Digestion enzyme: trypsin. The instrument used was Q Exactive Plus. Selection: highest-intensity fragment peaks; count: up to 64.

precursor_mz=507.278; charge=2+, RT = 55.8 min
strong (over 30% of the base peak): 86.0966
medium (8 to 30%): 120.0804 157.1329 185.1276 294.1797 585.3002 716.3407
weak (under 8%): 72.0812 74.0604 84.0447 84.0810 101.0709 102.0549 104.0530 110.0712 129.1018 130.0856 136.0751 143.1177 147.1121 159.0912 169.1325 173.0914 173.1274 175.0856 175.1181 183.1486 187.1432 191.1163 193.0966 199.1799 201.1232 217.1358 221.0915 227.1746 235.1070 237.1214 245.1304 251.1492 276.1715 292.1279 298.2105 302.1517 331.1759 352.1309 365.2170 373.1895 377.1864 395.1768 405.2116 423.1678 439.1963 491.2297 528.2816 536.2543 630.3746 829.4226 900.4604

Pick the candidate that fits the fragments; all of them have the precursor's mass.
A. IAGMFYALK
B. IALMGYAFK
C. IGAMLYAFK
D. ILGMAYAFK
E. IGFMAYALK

B, which is IALMGYAFK. Ion matches (b and y): 5 for A, 10 for B, 6 for C, 6 for D and 2 for E.

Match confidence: near certain
Peak labels: 84.0810: imm(K-NH3), 86.0966: imm(L/I), 104.0530: imm(M), 120.0804: imm(F), 129.1018: y1-H2O, 130.0856: y1-NH3, 136.0751: imm(Y), 147.1121: y1, 157.1329: a2, 185.1276: b2, 193.0966: int. GY-CO, 217.1358: int. LM-CO, 221.0915: int. GY, 235.1070: int. YA, 245.1304: int. LM, 276.1715: y2-H2O, 292.1279: int. GYA, 294.1797: y2, 298.2105: b3, 302.1517: int. LMG, 352.1309: int. MGY, 365.2170: y3, 373.1895: int. ALMG, 423.1678: int. MGYA, 439.1963: int. GYAF, 528.2816: y4, 585.3002: y5, 716.3407: y6, 829.4226: y7, 900.4604: y8